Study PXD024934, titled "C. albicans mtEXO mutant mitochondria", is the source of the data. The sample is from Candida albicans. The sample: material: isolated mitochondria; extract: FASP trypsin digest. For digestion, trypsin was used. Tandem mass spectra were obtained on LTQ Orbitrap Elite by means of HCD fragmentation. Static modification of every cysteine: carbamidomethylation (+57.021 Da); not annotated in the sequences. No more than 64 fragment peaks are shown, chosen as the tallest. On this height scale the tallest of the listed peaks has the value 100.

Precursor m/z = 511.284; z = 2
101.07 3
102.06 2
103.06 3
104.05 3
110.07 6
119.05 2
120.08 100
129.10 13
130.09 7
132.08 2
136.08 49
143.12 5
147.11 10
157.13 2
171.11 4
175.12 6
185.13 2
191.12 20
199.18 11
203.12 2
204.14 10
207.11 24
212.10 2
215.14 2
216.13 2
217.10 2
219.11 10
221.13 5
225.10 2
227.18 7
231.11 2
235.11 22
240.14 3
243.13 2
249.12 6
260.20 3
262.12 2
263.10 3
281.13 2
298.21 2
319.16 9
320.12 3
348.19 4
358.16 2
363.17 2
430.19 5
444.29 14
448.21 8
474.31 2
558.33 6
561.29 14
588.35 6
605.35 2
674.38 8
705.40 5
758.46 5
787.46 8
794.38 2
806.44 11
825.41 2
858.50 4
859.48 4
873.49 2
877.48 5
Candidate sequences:
- YALIIEDGK | 0.99
PTMs: none
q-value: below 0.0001
Measured neutral mass: 1020.553 Da
Residues the ladder does not order: none
What each peak is:
| m/z | ion |
|---|---|
| 102.06 | imm E |
| 129.10 | y1-H2O |
| 130.09 | y1-NH3 |
| 136.08 | imm Y |
| 147.11 | y1 |
| 204.14 | y2 |
| 207.11 | a2 |
| 217.10 | b2-H2O |
| 235.11 | b2 |
| 298.21 | int ALI |
| 319.16 | y3 |
| 348.19 | b3 |
| 358.16 | int IED |
| 430.19 | y4-H2O |
| 448.21 | y4 |
| 561.29 | y5 |
| 674.38 | y6 |
| 787.46 | y7 |
| 858.50 | y8 |